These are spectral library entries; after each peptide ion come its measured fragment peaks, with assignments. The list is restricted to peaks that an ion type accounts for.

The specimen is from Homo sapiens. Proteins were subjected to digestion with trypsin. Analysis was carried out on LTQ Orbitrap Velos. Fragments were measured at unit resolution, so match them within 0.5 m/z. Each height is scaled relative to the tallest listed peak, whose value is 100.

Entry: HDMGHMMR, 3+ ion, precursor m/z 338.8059
1. 109.95[17.1%] <imm. H>
2. 252.98[31.6%] <b2>
3. 289.46[94.2%] <b5²⁺>
4. 305.97[25.4%] <y2>
5. 315.94[8.8%] <y5²⁺>
6. 332.83[30.9%] <precursor-H2O³⁺>
7. 355.01[13.0%] <b6²⁺>
8. 381.52[39.7%] <y6²⁺>
9. 437.08[100.0%] <y3>
10. 437.98[19.7%] <y3 13C>
11. 439.04[57.0%] <y7²⁺>
12. 440.98[12.9%] <b4>
13. 578.05[16.4%] <b5>
Conf.: very strong, 99%